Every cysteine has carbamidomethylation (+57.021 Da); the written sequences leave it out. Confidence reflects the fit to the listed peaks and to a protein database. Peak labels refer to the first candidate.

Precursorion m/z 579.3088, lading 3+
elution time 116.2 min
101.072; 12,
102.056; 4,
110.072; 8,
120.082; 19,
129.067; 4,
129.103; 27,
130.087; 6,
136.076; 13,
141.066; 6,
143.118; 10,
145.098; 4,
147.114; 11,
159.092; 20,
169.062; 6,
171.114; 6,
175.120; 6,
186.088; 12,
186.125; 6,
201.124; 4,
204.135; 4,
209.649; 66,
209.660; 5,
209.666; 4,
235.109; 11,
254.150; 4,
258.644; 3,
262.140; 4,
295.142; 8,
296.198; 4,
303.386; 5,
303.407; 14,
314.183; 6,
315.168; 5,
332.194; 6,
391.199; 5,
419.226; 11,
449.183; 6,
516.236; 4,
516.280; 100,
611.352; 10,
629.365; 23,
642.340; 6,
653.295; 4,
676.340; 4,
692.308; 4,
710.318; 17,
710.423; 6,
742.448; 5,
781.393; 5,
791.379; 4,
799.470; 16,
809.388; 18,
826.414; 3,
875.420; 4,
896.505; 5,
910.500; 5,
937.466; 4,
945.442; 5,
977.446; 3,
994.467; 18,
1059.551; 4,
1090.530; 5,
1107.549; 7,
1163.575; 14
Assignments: 147.114 y1 | 204.135 y2 | 332.194 y3 | 419.226 y4 | 516.280 y5 | 258.644 y5++ | 629.365 y6 | 742.448 y7 | 799.470 y8 | 391.199 b3 | 653.295 b5 | 710.318 b6 | 809.388 b7 | 994.467 b9 | 1107.549 b10 | 129.103 y1-H2O | 130.087 y1-NH3 | 186.125 y2-H2O | 314.183 y3-H2O | 315.168 y3-NH3 | 611.352 y6-H2O | 910.500 y9-NH3 | 692.308 b6-H2O | 791.379 b7-H2O | 977.446 b9-NH3 | 1090.530 b10-NH3 | 781.393 a7 | 143.118 int(GI-CO) | 171.114 int(GI) | 186.088 int(QG) | 101.072 imm. Q | 120.082 imm. F
Ranked matches: {"KDFFDGVQGIIPSQGK": 0.99}
Mods: none
Elemental formula: C79H122N20O24
Mass error: +6.0 ppm
Intensity explained: 60%
Bond coverage: 12 of 15
Protein's organism: Drosophila melanogaster

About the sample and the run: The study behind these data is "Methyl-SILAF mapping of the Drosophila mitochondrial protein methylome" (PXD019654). The origin of the sample is Drosophila melanogaster. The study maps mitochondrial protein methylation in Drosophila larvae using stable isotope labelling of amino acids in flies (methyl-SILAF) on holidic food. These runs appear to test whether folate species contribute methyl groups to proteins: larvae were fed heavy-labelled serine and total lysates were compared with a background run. Proteins were subjected to digestion with trypsin. Precursor fragmentation: HCD.